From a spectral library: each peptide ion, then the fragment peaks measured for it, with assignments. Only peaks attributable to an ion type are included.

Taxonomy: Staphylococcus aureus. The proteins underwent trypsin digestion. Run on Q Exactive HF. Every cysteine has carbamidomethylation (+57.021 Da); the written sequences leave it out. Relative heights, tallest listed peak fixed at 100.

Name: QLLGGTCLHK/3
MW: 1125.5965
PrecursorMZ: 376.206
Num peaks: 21
84.045 16 Imm-Q-NH3
84.081 37 Imm-K-NH3
86.097 100 Imm-L/I
101.071 6 a1
110.072 46 Imm-H
129.102 37 y1-H2O
130.086 29 y1-NH3
133.043 8 Imm-C(cam)
147.113 43 y1
214.155 7 a2
224.140 14 b2-H2O
266.161 12 y2-H2O
284.172 16 y2
337.223 5 b3-H2O
386.692 3 y7++
394.245 5 b4-H2O
397.256 6 y3
411.181 4 internal CLH
451.266 5 b5-H2O
557.286 10 y4
772.377 7 y7
Match probability: 99%